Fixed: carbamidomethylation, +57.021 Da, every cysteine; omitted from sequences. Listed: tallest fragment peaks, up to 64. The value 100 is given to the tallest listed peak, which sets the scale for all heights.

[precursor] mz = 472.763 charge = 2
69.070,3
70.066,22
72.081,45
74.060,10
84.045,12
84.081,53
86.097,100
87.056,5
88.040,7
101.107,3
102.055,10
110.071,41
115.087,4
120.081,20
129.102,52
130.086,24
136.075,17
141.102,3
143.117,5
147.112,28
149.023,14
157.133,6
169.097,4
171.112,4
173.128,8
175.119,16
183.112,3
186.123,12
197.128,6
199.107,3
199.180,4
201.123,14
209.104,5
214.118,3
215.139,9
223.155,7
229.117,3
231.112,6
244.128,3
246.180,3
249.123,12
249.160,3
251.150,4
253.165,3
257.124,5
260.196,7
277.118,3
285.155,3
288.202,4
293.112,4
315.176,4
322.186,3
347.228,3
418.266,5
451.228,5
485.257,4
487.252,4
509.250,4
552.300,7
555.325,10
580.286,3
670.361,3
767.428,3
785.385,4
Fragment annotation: 147.112: y1 +K, 246.180: y2 +V, 347.228: y3 +T, 418.266: y4 +A, 555.325: y5 +H, 277.118: b2 +EF, 129.102: y1-H2O, 130.086: y1-NH3, 201.123: y4-NH3²⁺, 509.250: b4-H2O, 580.286: b5-H2O, 102.055: a1, 249.123: a2, 209.104: int. HA, 223.155: int. IH-CO, 251.150: int. IH, 322.186: int. IHA, 72.081: V immonium, 74.060: T immonium, 84.045: E-H2O immonium, 84.081: K-NH3 immonium, 86.097: L/I immonium, 101.107: K immonium, 110.071: H immonium, 120.081: F immonium
Best candidate: EFIHATVK
Estimated confidence: near certain
Other contenders: none in contention
Modified residues: none
Chemical formula: C44H69N11O12
Calculated monoisotopic mass: 943.5127 Da
Explained intensity: 67%
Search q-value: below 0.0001
Species: Schistosoma mansoni
Measured neutral mass: 943.511 Da
Order not shown by the fragments: E1-F2

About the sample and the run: The analysed material came from Schistosoma mansoni. Conditions of this sample: material: male posterior third (back end); time: adult, 45 days after mouse infection; sex: male. Protease used: trypsin.